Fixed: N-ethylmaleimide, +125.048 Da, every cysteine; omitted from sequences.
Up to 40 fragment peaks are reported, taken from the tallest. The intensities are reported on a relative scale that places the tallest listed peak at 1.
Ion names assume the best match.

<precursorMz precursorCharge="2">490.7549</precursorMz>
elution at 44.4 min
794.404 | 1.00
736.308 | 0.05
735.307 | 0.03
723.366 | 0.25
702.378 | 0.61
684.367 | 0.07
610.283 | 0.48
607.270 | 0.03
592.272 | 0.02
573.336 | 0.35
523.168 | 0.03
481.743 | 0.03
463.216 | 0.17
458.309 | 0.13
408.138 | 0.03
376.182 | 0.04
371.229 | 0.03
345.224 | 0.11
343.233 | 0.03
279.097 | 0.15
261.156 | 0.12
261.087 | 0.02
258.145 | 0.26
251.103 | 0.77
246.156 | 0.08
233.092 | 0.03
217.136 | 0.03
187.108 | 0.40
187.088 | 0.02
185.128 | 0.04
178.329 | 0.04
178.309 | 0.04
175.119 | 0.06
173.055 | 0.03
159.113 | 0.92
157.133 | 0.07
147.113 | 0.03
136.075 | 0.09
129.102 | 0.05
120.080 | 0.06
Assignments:
| m/z | ion |
|---|---|
| 120.080 | F immonium |
| 129.102 | y1-18 |
| 147.113 | y1 |
| 157.133 | int. AL-28 |
| 159.113 | a2 |
| 185.128 | int. AL |
| 187.108 | b2 |
| 258.145 | b3 |
| 261.156 | y2 |
| 343.233 | a4 |
| 371.229 | b4 |
| 376.182 | y3 |
| 463.216 | y4 |
| 592.272 | y5-18 |
| 610.283 | y5 |
| 723.366 | y6 |
| 794.404 | y7 |
Call: SVALFSDNK (confidence 99%)
Modifications: none
Molecular formula: C43H69N11O15
Theoretical neutral mass: 979.4975 Da
Mass error: -2.3 ppm
Share of listed intensity explained: 58%
Bond coverage: 7 of 8
Order not fixed by the main ion series: S1-V2

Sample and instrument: Species listed for the study: Yarrowia lipolytica and Rhodotorula toruloides. Sample conditions: strain: IFO0880; material: cells; method: label-free data-dependent acquisition, Orbitrap Fusion Lumos. Digestion protease: trypsin. Fragmented by HCD.